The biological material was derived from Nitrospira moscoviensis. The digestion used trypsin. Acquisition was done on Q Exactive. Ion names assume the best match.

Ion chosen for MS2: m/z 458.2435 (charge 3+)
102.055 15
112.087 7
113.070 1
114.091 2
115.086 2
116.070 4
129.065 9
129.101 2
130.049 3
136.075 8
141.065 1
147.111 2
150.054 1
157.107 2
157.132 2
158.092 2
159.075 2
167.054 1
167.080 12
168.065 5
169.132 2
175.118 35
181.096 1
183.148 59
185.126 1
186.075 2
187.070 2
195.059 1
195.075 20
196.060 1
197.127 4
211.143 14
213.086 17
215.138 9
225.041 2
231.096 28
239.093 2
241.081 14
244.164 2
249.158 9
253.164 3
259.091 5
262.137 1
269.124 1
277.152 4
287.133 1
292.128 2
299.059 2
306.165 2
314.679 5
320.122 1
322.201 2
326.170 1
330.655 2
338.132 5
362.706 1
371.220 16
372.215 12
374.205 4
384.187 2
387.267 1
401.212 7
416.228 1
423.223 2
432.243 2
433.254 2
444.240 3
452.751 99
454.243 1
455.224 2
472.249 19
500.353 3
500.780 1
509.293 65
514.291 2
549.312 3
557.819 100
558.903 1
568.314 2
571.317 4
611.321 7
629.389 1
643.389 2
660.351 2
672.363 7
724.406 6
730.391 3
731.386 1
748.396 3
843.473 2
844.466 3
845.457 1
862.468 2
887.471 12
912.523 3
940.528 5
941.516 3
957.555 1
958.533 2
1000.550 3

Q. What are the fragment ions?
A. {"y1+": 175.118, "y4+": 472.249, "y5++": 314.679, "y6++": 371.220, "y7++": 452.751, "y8++": 509.293, "y9++": 557.819, "y9+++": 372.215, "b2+": 259.091, "y1-H2O+": 157.107, "y1-NH3+": 158.092, "y2-NH3+": 287.133, "y4-H2O+": 454.243, "y4-NH3+": 455.224, "y5-NH3+": 611.321, "y5-NH3++": 306.165, "y6-NH3+": 724.406, "y6-NH3++": 362.706, "y7-NH3+": 887.471, "y7-NH3++": 444.240, "y8-NH3+": 1000.550, "y8-NH3++": 500.780, "b2-H2O+": 241.081, "b3-H2O+": 338.132, "a1+": 102.055, "a2+": 231.096, "int PI-CO": 183.148, "int PI": 211.143, "int IY-CO": 249.158, "int IY": 277.152, "int PIY": 374.205, "int YIR": 433.254, "int PIYIR": 643.389, "R-NH3 immonium": 112.087, "Y immonium": 136.075}

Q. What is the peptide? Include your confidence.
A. EEPIYIRPAER
How sure: 98%